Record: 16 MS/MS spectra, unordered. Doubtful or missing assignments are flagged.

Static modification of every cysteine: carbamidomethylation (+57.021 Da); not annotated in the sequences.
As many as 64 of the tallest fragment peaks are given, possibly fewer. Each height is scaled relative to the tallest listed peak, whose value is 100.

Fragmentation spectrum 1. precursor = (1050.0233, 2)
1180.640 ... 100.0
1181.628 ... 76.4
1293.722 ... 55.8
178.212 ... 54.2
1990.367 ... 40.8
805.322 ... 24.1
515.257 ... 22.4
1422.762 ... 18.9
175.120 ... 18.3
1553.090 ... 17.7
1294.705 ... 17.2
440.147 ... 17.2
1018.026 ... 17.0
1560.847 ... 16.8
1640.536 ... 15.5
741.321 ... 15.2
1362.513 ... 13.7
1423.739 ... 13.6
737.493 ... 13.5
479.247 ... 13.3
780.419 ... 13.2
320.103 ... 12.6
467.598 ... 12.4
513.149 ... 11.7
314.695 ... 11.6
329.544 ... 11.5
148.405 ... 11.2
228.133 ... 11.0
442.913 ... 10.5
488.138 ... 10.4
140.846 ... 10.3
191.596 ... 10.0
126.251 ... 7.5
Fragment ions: y1 at 175.12, b3 at 440.15, y4 at 515.26, b6-CH4SO at 741.32, y13++ at 780.42, b6 at 805.32, y10 at 1180.64, y11 at 1293.72, y12 at 1422.76
Candidate peptides:
  EYM[Oxidation]VHELPQVLEVPQDR at M+1: probable
Share of listed intensity explained: 39% | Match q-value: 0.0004 | Precursor neutral mass: 2098.032 Da (M+1 peak)

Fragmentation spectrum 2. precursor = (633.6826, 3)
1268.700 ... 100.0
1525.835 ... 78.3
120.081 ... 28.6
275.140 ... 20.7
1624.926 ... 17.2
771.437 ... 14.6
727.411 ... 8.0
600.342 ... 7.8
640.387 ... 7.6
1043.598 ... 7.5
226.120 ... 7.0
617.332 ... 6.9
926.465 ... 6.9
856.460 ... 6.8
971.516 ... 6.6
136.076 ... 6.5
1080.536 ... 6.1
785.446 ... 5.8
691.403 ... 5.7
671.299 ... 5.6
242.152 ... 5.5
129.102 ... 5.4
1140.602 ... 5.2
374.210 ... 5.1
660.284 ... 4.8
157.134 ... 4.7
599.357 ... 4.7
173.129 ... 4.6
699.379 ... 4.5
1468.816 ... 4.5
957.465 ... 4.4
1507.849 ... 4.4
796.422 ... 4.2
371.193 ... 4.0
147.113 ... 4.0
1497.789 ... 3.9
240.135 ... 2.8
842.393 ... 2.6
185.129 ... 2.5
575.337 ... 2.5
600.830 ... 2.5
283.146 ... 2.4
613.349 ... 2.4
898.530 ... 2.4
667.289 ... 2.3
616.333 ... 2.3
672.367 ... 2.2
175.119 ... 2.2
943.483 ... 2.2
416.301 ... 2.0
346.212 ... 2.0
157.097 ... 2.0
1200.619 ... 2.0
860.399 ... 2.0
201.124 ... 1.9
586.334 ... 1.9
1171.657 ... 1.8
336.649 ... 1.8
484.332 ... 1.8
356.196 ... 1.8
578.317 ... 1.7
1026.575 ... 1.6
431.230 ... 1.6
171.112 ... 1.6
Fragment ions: imm F at 120.08, y1-H2O at 129.10, y1 at 147.11, int VG at 157.10, int SL-CO at 173.13, int SL at 201.12, int PQ at 226.12, b2 at 275.14, a3 at 346.21, b3-H2O at 356.20, b3 at 374.21, y3 at 416.30, b4 at 431.23, y10++ at 586.33, y12++ at 691.40, y6 at 771.44, b8 at 856.46, y9-NH3 at 1026.58, y9 at 1043.60, y10 at 1171.66, y11 at 1268.70, y13 at 1468.82, y14-H2O at 1507.85, y14 at 1525.84, y15 at 1624.93
Candidate peptides:
  [Formyl]-VFVGSLPQGSKPEELRK: probable
Share of listed intensity explained: 68% | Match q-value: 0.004 | Precursor neutral mass: 1898.026 Da

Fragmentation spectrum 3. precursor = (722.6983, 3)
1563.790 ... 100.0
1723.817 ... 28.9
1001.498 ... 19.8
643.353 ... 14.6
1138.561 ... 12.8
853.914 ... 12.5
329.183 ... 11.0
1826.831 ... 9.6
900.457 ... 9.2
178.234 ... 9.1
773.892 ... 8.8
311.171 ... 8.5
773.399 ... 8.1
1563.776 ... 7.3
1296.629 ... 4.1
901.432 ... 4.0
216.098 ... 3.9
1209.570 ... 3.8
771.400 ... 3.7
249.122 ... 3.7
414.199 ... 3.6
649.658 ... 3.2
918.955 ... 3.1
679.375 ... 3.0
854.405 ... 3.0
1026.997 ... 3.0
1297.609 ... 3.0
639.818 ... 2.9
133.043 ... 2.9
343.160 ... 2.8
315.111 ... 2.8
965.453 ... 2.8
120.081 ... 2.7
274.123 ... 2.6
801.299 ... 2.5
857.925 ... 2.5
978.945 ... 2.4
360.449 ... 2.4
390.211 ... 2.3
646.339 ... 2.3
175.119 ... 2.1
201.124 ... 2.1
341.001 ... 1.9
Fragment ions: imm C(cam) at 133.04, y1 at 175.12, b2 at 201.12, int SQ at 216.10, int LC at 274.12, b3-H2O at 311.17, int CPG at 315.11, b3 at 329.18, y12-H2O++ at 639.82, y6 at 643.35, y15-H2O++ at 773.40, y15-NH3++ at 773.89, y8 at 900.46, y17++ at 918.96, y9 at 1001.50, y10 at 1138.56, y12 at 1296.63, y15 at 1563.79, y16 at 1723.82
Candidate peptides:
  LSQLCPGLSAHTEQPNSGLR at M+1: secure
Share of listed intensity explained: 72% | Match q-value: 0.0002 | Precursor neutral mass: 2165.073 Da (M+1 peak)

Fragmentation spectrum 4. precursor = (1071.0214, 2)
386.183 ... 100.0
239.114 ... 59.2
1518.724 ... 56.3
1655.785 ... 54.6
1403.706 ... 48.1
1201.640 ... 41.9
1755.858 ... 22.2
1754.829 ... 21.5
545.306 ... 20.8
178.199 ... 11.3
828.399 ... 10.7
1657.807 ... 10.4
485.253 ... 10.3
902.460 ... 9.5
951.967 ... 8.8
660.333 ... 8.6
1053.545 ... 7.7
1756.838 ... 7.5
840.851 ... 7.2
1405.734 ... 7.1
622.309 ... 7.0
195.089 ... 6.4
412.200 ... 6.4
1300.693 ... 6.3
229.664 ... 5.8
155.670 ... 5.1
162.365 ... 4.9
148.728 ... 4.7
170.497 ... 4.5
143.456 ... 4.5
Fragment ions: b2 at 239.11, b3 at 386.18, b4 at 485.25, y4 at 545.31, b5 at 622.31, y5 at 660.33, y14++ at 828.40, y7 at 902.46, y10 at 1201.64, y12 at 1403.71, y13 at 1518.72, y14 at 1655.79, y15 at 1754.83
Candidate peptides:
  THFVHDSDSLVLEDELQR at M+1: secure
Share of listed intensity explained: 77% | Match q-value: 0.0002 | Precursor neutral mass: 2140.028 Da (M+1 peak)

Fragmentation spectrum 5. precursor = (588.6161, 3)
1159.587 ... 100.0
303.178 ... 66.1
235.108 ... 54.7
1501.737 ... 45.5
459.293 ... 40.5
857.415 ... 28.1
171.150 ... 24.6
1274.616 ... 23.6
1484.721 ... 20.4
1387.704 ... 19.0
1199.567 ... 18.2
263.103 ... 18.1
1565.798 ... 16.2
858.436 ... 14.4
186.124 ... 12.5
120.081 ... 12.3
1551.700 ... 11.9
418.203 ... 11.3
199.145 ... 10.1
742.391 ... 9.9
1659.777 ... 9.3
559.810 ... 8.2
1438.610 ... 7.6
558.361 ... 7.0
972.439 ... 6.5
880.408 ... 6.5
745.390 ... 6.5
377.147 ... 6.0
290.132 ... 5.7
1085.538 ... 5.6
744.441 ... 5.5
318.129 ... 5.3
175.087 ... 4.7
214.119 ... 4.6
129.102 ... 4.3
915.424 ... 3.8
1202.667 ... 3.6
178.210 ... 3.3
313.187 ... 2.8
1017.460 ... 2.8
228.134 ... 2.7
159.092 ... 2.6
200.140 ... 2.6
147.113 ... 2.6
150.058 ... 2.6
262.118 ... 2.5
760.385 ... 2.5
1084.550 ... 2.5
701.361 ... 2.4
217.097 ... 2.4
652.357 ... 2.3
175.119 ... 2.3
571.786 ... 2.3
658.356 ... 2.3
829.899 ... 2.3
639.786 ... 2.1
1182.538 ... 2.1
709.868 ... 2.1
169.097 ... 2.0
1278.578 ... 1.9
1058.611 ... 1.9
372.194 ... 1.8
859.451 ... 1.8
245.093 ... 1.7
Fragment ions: imm F at 120.08, y1 at 175.12, int NL-CO at 200.14, int NL at 228.13, a2 at 235.11, b2-H2O at 245.09, int FN at 262.12, b2 at 263.10, y2 at 303.18, y6++ at 372.19, b3 at 377.15, y3 at 418.20, y9-NH3++ at 571.79, int PYRPID at 742.39, y9 at 1159.59, y10 at 1274.62, y11 at 1387.70, y12-NH3 at 1484.72, y12 at 1501.74
Candidate peptides:
  DFNLDPYRPIDN[Deamidated]QR: secure
Share of listed intensity explained: 56% | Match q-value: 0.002 | Precursor neutral mass: 1762.826 Da

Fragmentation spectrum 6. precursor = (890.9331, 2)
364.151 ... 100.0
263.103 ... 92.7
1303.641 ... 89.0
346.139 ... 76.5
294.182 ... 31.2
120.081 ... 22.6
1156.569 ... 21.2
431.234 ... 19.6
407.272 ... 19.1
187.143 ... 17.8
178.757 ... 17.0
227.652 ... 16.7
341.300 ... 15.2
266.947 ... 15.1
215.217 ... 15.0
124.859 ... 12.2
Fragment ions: imm F at 120.08, b2 at 263.10, y2 at 294.18, b3-H2O at 346.14, b3 at 364.15, y3 at 407.27, y11 at 1156.57, y12 at 1303.64
Candidate peptides:
  FDTIFNSADGGTFIFK at M+1: probable
Share of listed intensity explained: 78% | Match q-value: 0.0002 | Precursor neutral mass: 1779.852 Da (M+1 peak)

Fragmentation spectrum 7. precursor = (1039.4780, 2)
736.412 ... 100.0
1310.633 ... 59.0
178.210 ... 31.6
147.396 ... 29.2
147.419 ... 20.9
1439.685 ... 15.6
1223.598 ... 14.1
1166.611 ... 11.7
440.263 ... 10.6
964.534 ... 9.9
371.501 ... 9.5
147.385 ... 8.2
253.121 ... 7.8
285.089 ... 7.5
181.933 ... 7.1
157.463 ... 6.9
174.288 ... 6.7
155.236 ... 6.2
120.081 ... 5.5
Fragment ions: imm F at 120.08, y4 at 440.26, y8 at 736.41, y10 at 964.53, y13 at 1223.60, y14 at 1310.63, y15 at 1439.69
Candidate peptides:
  TFSGSSAESGSDVEPGAAPAPR at M+1: probable
Share of listed intensity explained: 58% | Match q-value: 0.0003 | Precursor neutral mass: 2076.941 Da (M+1 peak)

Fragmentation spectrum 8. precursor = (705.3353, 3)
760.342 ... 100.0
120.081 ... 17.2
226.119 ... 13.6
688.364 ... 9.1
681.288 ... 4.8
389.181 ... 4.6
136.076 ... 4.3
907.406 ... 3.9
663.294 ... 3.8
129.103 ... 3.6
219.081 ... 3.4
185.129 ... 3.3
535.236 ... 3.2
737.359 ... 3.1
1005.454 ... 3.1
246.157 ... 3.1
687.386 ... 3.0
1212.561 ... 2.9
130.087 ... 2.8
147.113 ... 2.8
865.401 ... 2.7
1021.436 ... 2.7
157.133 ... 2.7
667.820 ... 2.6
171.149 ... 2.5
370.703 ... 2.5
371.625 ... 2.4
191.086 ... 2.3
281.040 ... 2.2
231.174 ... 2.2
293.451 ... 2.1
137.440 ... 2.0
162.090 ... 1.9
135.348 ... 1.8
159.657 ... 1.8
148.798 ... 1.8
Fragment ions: imm F at 120.08, imm Y at 136.08, a2 at 157.13, b2 at 185.13, int PQ at 226.12, y2 at 246.16, int PQY at 389.18, y4 at 535.24, y5 at 663.29, int PQYYE at 681.29, y6 at 760.34, b7 at 865.40, y7 at 907.41, y8 at 1021.44
Candidate peptides:
  IAPQYYELNNFPQCEAR at M+1: secure
Share of listed intensity explained: 73% | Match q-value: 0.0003 | Precursor neutral mass: 2112.984 Da (M+1 peak)

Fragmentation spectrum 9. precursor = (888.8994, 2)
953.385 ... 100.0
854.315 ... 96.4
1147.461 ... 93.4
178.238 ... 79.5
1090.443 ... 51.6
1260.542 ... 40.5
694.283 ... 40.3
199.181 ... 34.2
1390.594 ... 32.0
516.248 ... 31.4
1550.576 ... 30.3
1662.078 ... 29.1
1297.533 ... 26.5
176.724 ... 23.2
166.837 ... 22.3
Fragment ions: a2 at 199.18, b4 at 516.25, y5 at 694.28, y6 at 854.32, y7 at 953.39, y8 at 1090.44, y9 at 1147.46, y10 at 1260.54
Candidate peptides:
  IICELGHVCPMMCR at M+1: probable
Share of listed intensity explained: 67% | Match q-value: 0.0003 | Precursor neutral mass: 1775.784 Da (M+1 peak)

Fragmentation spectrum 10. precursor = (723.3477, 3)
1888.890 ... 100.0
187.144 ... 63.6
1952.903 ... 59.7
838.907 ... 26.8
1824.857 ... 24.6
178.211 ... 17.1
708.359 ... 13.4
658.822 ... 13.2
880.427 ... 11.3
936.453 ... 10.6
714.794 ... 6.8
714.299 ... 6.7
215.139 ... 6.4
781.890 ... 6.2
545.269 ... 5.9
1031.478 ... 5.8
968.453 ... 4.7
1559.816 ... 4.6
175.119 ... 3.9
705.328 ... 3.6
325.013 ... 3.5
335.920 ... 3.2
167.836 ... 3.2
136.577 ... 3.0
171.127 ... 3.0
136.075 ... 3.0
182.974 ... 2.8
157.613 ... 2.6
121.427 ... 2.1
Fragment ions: y1 at 175.12, a2 at 187.14, b2 at 215.14, y5 at 545.27, y12++ at 658.82, y13++ at 708.36, y14++ at 781.89, y15++ at 838.91, y17-NH3++ at 968.45, y17-CH4SO at 1888.89, y17 at 1952.90
Candidate peptides:
  TIEM[Oxidation]NFVRPQGMTTPSGER at M+1: probable
Share of listed intensity explained: 72% | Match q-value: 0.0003 | Precursor neutral mass: 2167.021 Da (M+1 peak)

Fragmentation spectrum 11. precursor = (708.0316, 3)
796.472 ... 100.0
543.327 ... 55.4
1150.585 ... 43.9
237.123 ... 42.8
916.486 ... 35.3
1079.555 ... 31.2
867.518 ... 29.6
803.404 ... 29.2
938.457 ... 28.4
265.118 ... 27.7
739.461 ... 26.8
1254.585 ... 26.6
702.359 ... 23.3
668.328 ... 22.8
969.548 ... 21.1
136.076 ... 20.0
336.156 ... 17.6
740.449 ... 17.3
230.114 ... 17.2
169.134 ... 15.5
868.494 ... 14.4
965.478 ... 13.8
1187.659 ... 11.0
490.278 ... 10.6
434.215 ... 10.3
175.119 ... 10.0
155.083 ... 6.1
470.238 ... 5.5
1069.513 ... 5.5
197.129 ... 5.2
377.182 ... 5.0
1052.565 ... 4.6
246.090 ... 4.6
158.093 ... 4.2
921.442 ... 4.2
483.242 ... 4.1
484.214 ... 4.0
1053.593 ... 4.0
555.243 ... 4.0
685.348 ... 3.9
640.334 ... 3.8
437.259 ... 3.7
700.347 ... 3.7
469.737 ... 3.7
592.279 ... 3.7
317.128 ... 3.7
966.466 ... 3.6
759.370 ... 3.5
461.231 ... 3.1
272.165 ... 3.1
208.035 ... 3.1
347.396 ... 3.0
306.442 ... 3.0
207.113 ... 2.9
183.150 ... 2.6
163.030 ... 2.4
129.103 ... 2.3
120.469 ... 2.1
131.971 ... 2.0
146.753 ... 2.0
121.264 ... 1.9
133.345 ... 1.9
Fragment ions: y1-NH3 at 158.09, y1 at 175.12, y5++ at 272.17, int AMN at 317.13, y5 at 543.33, b5 at 555.24, a6 at 640.33, b6 at 668.33, y7 at 739.46, y8 at 796.47, y9 at 867.52, b9-NH3 at 921.44, b9 at 938.46, b10 at 1069.51, b12 at 1254.59
Candidate peptides:
  APEEQIAQAMNAAGPVPSALR at M+1: probable
Share of listed intensity explained: 39% | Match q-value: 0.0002 | Precursor neutral mass: 2121.073 Da (M+1 peak)

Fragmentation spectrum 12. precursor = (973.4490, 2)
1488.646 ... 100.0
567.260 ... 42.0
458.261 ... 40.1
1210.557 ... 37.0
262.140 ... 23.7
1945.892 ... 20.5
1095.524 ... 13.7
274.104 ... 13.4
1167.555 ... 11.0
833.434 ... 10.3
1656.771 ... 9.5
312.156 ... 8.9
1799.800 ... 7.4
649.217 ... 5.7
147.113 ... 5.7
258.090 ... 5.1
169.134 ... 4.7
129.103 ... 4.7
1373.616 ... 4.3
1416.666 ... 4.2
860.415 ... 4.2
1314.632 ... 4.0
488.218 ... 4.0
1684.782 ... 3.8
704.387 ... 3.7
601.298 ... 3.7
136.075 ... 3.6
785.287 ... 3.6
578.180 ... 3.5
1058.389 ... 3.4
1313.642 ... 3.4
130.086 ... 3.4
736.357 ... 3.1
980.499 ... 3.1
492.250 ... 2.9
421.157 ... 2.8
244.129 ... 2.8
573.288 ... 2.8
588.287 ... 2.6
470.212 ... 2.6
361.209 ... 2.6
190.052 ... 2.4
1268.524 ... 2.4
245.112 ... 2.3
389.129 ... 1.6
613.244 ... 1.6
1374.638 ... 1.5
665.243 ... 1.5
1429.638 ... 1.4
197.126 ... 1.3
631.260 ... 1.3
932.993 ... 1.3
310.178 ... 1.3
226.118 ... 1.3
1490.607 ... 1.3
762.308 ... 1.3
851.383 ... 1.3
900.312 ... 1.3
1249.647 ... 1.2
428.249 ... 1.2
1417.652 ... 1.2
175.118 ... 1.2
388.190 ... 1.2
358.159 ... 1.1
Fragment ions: y1-H2O at 129.10, y1-NH3 at 130.09, imm Y at 136.08, y1 at 147.11, b3 at 274.10, y2 at 310.18, y3 at 470.21, y4 at 567.26, b6-H2O at 613.24, b6 at 631.26, y10 at 1167.56, y11 at 1314.63, y12 at 1429.64
Candidate peptides:
  TGDIEDFPGFDAIPCYK at M+1: probable
Share of listed intensity explained: 20% | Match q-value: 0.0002 | Precursor neutral mass: 1944.883 Da (M+1 peak)

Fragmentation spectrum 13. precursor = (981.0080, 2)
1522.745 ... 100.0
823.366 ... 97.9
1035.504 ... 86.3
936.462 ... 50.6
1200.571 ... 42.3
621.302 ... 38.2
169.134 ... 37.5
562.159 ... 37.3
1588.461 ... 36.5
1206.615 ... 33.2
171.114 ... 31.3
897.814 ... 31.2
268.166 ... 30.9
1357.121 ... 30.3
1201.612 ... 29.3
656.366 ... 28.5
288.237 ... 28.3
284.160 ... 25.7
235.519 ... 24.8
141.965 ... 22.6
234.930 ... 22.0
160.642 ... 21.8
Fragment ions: b2 at 171.11, int VAP at 268.17, int PVS at 284.16, y5 at 621.30, y7 at 823.37, y8 at 936.46, y9 at 1035.50, y14 at 1522.75
Candidate peptides:
  AVAPVSTEGIVISDSCVQK at M+1: probable
Share of listed intensity explained: 52% | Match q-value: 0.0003 | Precursor neutral mass: 1960.001 Da (M+1 peak)

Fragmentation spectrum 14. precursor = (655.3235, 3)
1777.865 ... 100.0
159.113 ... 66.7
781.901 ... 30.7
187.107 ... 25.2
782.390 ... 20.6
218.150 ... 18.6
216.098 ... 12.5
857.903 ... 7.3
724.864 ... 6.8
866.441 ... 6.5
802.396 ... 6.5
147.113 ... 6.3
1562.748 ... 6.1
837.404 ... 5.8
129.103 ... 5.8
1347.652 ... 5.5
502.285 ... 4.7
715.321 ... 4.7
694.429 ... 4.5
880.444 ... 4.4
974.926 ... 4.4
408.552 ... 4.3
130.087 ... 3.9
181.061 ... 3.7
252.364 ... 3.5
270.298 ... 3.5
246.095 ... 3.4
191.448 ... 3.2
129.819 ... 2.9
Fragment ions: y1-H2O at 129.10, y1-NH3 at 130.09, y1 at 147.11, a2 at 159.11, b2 at 187.11, int SQ at 216.10, y2 at 218.15, y13++ at 724.86, y14++ at 781.90, y15-NH3++ at 837.40, y16-H2O++ at 880.44, y12 at 1347.65, y14 at 1562.75, y16 at 1777.87
Candidate peptides:
  SVSQNTTEN[Deamidated]GRDIETIAK: favoured
Precursor neutral mass: 1962.949 Da

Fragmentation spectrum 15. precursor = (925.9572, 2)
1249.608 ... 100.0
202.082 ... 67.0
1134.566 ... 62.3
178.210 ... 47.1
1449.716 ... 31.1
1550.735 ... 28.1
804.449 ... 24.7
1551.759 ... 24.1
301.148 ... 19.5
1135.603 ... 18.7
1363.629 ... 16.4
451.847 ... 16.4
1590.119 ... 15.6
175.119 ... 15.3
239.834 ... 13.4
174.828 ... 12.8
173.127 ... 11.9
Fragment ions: y1 at 175.12, b2 at 202.08, b3 at 301.15, y7 at 804.45, y10 at 1134.57, y11 at 1249.61, y13 at 1449.72, y14 at 1550.74
Candidate peptides:
  SNVTSIDSGWMTGQVLR: probable
Share of listed intensity explained: 66% | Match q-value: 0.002 | Precursor neutral mass: 1849.900 Da | Termini: one end was not made by the enzyme

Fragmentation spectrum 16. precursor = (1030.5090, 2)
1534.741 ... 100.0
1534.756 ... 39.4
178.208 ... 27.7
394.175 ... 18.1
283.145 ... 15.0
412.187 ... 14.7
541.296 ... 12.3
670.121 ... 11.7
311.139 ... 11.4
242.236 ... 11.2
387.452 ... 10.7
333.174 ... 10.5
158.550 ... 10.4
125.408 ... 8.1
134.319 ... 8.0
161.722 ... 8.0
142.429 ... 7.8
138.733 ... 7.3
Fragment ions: a2 at 283.15, b2 at 311.14, y3 at 333.17, b3-H2O at 394.18, b3 at 412.19, y14 at 1534.74
Candidate peptides:
  YFTLPPETPESEVHVDAK at M+1: uncertain
Precursor neutral mass: 2059.003 Da (M+1 peak)

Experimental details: Species in the dataset: Spodoptera frugiperda and Trichoplusia ni. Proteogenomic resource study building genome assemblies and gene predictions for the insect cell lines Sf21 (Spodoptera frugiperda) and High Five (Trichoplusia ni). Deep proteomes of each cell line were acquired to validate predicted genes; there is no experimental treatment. The peptides come from proteins digested with trypsin. The software merged each recognised isotope cluster into one peak at charge 1.